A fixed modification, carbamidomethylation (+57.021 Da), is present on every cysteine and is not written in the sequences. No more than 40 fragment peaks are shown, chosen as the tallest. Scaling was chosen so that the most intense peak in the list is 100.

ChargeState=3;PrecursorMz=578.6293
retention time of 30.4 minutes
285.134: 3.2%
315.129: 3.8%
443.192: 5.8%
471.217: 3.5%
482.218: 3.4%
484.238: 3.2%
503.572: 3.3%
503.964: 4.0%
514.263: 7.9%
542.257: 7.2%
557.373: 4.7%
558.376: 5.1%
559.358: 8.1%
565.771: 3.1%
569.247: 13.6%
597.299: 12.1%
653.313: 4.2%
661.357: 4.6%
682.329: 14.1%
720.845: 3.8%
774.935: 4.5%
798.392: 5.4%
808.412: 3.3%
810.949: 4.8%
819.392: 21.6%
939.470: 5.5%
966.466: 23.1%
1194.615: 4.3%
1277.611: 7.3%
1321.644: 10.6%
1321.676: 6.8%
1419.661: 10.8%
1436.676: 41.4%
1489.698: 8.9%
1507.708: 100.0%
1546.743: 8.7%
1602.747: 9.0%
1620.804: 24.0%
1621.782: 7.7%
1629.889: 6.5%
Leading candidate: LLAN[+0.9840]QQVFHISCFR [0.85] / LLANQQVFHISCFR selected as M+1 [0.10]
The extra dalton could be deamidation or an isotope peak.
Formula: C78H120N22O21S
Monoisotopic mass: 1732.8719 Da
Precursor error: -3.4 ppm
Intensity explained: 69%
Bond coverage: 10 of 13
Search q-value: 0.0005
Peak annotations for the first candidate: y3+ at 482.218 | y4+ at 569.247 | y4++ at 285.134 | y5+ at 682.329 | y6+ at 819.392 | y7+ at 966.466 | y9++ at 597.299 | y10+ at 1321.644 | y11+ at 1436.676 | y12+ at 1507.708 | y13+ at 1620.804 | y11-NH3+ at 1419.661 | y12-H2O+ at 1489.698 | internal AN[+0.9840]Q at 315.129 | internal AN[+0.9840]QQ at 443.192 | internal N[+0.9840]QQV at 471.217

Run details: The sample under study is from Mus musculus. The sample: material: bone marrow myeloma cells; treatment: immunoprecipitation with anti-YBX1 antibody; extract: YBX1 immunoprecipitate, in-gel trypsin digest. The protein sample was treated with trypsin for digestion. Tandem mass spectra were obtained on Q Exactive HF by means of CID fragmentation.